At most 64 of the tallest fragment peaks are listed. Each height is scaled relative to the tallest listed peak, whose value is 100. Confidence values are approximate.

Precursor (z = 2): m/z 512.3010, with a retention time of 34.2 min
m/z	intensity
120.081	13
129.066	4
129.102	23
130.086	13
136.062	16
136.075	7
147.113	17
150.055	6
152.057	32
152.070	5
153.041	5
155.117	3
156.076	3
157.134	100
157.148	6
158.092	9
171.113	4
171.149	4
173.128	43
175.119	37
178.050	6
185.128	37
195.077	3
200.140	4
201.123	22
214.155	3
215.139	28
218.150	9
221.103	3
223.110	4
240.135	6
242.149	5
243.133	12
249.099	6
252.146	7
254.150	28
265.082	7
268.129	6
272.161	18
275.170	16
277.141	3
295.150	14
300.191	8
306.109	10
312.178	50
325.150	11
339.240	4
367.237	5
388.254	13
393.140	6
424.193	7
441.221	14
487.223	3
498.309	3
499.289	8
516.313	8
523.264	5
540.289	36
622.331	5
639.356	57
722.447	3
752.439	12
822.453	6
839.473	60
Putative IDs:
- AISIVVEHR (prob. 0.99)
Monoisotopic mass: 1022.5873 Da; Error: +0.2 ppm; Share of listed intensity explained: 61%; Backbone bonds with an ion: 7 of 8; Protein match: N-acetylglucosamine regulatory protein (nagC, B4ESI8); Precursor neutral mass: 1022.587 Da
Peaks accounted for:
y1 175.12
y2 312.18
y3 441.22
y4 540.29
y5 639.36
y6 752.44
y7 839.47
b2 185.13
b3 272.16
y1-17 158.09
y2-17 295.15
y3-17 424.19
y4-17 523.26
y5-17 622.33
y7-17 822.45
b3-18 254.15
b4-18 367.24
a2 157.13
IS-28 internal 173.13
IS internal 201.12
SIV internal 300.19

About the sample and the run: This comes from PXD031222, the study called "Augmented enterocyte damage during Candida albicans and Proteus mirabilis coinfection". Species in the dataset: Candida albicans and Proteus mirabilis HI4320. Sample details: strain: HI4320; medium: KBM cell culture medium; treatment: none (unconditioned medium); time: 5 h. The protease used was trypsin. The mass spectrometer was Q Exactive HF.